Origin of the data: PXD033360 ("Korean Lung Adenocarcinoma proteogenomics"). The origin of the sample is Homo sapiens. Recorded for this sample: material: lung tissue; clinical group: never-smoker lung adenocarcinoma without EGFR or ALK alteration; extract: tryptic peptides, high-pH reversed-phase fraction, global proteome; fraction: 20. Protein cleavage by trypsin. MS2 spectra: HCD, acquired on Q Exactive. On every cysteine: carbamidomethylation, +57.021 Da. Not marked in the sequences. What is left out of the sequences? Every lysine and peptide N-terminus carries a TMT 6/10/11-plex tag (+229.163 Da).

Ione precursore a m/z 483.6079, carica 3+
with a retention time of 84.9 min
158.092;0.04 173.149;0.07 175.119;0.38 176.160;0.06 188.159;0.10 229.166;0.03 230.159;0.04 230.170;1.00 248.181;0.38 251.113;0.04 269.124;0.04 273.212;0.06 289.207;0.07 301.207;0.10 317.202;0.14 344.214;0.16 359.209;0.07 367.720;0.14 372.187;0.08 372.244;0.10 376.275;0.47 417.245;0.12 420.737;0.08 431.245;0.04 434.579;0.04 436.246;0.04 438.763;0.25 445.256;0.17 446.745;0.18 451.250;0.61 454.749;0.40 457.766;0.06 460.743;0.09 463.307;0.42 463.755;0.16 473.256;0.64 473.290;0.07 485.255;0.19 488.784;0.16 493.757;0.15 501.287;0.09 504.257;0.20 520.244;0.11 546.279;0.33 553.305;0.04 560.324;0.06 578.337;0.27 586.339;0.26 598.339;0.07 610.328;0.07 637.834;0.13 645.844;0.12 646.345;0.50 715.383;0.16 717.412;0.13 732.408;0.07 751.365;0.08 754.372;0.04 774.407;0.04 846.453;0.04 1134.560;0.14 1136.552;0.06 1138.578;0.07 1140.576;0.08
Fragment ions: y1+ (376.275), y2+ (463.307), y3+ (578.337), y4++ (367.720), y6++ (488.784), y7++ (553.305), b1+ (344.214), b2+ (473.256), b3+ (586.339), b4+ (715.383), b5++ (436.246), b6++ (493.757), y3-H2O+ (560.324), y4-NH3+ (717.412), y4-NH3++ (359.209), y5-NH3+ (846.453), a2+ (445.256), whole tag (230.170)
Peptide matches:
1. NELERDSK	99%
Molecular formula: C55[13C]8H107N15[15N]2O21; Calculated monoisotopic mass: 1447.8037 Da; Matched intensity: 41%; Bonds covered: 7 of 7; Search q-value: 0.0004; Source protein: Sorting nexin-12 (SNX12, Q9UMY4); Neutral mass: 1447.802 Da